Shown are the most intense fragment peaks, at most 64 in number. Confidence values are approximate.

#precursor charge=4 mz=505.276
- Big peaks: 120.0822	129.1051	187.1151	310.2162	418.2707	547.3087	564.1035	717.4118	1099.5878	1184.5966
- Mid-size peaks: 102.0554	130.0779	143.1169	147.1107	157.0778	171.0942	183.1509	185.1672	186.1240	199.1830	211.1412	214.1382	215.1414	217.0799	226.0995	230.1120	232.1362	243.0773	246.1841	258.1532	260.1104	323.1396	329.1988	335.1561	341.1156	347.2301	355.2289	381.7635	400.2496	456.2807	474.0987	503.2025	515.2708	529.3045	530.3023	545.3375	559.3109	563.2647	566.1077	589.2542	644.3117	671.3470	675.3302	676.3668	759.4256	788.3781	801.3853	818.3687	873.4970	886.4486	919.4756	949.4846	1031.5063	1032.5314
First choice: TRAWESSLTIGVGIEASIK [confident]
PTMs: none; Elemental formula: C89H148N24O29; Calculated monoisotopic mass: 2017.0844 Da; Explained intensity: 33%; Source protein: Agglutinin domain-containing protein (E5676_scaffold266G001170, A0A5A7TF97); Species: Cucumis melo; Observed mass: 2017.075 Da
Peak annotations:
102.0554,imm. E
147.1107,y1
258.1532,b2
329.1988,b3
347.2301,y3
400.2496,y4-H2O
418.2707,y4
515.2708,b4
529.3045,y5-H2O
547.3087,y5
644.3117,b5
671.3470,b13-NH3^2+
717.4118,y7
818.3687,b7
873.4970,y9
1032.5314,b9
1184.5966,b11-H2O

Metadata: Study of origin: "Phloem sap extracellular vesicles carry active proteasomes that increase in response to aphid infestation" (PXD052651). The analysed material came from Cucumis melo var. momordica. Conditions of this sample: material: phloem sap extracellular vesicles. Digested with trypsin. Spectra were acquired on TripleTOF 5600.